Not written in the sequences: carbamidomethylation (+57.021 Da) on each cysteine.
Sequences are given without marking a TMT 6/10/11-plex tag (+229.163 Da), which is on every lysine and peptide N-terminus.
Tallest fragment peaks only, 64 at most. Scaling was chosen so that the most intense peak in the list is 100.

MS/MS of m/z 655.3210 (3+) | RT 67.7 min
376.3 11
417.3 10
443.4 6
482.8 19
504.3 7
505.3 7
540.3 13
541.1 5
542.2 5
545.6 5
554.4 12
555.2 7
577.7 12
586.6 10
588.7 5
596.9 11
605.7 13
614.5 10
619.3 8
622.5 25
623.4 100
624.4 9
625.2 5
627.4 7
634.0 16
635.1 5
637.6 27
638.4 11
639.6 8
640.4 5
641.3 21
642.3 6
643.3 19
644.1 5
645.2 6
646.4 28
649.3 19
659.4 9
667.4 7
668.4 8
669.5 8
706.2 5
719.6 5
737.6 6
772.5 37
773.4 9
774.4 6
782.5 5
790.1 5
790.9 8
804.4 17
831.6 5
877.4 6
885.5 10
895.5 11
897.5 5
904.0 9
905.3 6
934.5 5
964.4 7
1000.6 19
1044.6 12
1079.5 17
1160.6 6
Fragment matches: 417.3 [y3+]; 554.4 [y4+]; 641.3 [y5+]; 804.4 [y6+]; 964.4 [y7+]; 482.8 [y7++]; 1079.5 [y8+]; 540.3 [y8++]; 596.9 [y9++]; 659.4 [b4+]; 772.5 [b5+]; 885.5 [b6+]; 1000.6 [b7+]; 1160.6 [b8+]; 831.6 [b12++]; 895.5 [b13++]; 623.4 [y5-H2O+]; 624.4 [y5-H2O+ 13C]; 642.3 [y5+ 13C]; 773.4 [b5+ 13C]
Best match: ISNDLLDCYSHNQR (99%)
Modifications: only the fixed ones
Molecular formula: C79[13C]4H131N24[15N]O28S
Calculated mass: 1962.9421 Da
Matched intensity: 46%
Cleavages seen: 10 of 13
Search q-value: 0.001
Source protein: LisH domain-containing protein ARMC9 (ARMC9, Q7Z3E5)
Protein positions: 361-374
Protein's organism: Homo sapiens

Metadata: Source organism: Homo sapiens. Conditions of this sample: fraction: 2. Digested with trypsin. These are CID spectra acquired on Orbitrap Fusion Lumos. Low-resolution MS/MS; allow 0.5 m/z on fragment masses.